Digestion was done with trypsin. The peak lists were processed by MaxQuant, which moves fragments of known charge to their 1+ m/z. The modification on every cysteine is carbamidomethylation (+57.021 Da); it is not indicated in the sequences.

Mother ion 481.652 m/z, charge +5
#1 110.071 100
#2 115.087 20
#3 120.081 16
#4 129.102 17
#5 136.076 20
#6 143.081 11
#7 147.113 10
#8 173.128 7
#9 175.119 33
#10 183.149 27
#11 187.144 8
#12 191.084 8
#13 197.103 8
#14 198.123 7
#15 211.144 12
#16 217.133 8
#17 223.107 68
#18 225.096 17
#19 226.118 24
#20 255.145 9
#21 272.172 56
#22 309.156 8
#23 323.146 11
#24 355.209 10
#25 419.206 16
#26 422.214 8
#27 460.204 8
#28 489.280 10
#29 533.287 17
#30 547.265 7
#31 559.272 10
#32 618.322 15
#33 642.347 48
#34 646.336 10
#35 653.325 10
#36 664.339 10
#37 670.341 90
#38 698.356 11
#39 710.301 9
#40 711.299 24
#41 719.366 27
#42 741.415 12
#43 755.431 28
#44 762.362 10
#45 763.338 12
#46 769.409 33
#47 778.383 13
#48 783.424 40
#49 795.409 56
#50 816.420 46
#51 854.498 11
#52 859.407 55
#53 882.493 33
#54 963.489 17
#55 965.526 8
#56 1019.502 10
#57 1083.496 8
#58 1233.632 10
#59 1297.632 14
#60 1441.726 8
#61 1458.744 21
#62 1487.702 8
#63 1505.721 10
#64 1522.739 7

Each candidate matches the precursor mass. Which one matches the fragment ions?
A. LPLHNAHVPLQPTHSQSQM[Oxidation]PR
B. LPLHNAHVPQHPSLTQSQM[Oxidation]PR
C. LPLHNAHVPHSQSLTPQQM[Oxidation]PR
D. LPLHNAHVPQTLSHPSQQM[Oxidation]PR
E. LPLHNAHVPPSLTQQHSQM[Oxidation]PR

Choose D, LPLHNAHVPQTLSHPSQQM[Oxidation]PR. Matched fragment ions of the b and y series: 9 for A, 10 for B, 8 for C, 12 for D and 8 for E.

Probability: 99%
Labelled peaks: 110.07 Imm-H, 175.12 y1+, 183.15 a2+, 211.14 b2+, 255.15 y2-NH3+, 272.17 y2+, 323.15 internal HNA, 355.21 y3-CH4SO+, 419.21 y3+, 422.21 internal NAHV, 460.20 internal HNAH, 547.27 y4+, 664.34 internal PQTLSH, 670.34 internal PLHNAH, 698.36 y6-CH4SO+, 755.43 a7+, 762.36 y6+, 783.42 b7+, 795.41 y7-CH4SO+, 854.50 a8+, 859.41 y7+, 882.49 b8+, 1019.50 y9-CH4SO+, 1083.50 y9+, 1233.63 y11-CH4SO+, 1297.63 y11+, 1458.74 y13-CH4SO+, 1505.72 y13-NH3+, 1522.74 y13+